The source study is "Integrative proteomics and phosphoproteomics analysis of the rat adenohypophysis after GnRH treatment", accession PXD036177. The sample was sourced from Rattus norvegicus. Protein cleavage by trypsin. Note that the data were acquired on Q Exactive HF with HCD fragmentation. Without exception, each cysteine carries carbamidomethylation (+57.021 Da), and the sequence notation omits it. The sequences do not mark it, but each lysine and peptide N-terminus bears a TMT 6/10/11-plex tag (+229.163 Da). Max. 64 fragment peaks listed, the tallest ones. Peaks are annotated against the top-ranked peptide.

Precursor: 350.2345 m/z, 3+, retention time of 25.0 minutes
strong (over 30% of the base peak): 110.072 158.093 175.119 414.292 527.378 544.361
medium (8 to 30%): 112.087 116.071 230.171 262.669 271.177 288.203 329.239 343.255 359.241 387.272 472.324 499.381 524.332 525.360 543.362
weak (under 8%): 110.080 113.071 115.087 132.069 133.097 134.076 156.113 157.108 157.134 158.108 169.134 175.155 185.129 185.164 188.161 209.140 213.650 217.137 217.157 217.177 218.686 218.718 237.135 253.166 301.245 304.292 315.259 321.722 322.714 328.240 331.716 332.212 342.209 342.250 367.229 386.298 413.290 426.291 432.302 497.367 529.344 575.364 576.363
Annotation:
m/z 175.119: y1
m/z 288.203: y2
m/z 387.272: y3
m/z 524.332: y4
m/z 262.669: y4++
m/z 329.239: b1
m/z 426.291: b2
m/z 525.360: b3
m/z 331.716: b4++
m/z 157.108: y1-H2O
m/z 158.093: y1-NH3
m/z 271.177: y2-NH3
m/z 301.245: a1
m/z 497.367: a3
m/z 209.140: internal VH-CO
m/z 237.135: internal VH
m/z 110.072: imm(H)
m/z 112.087: imm(R-NH3)
m/z 230.171: intact tag
Rank 1: VPVHVIR
Conf.: 0.99
Modified residues: only the fixed ones | Elemental formula: C46[13C]4H86N13[15N]O10 | Calculated mass: 1047.6756 Da | Precursor mass error: +5.8 ppm | Share of listed intensity explained: 46% | Cleavages seen: 6 of 6 | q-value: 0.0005 | Protein match: Polypeptide N-acetylgalactosaminyltransferase 1 (Galnt1, Q10473) | Observed mass: 1047.682 Da | Order not shown by the fragments: none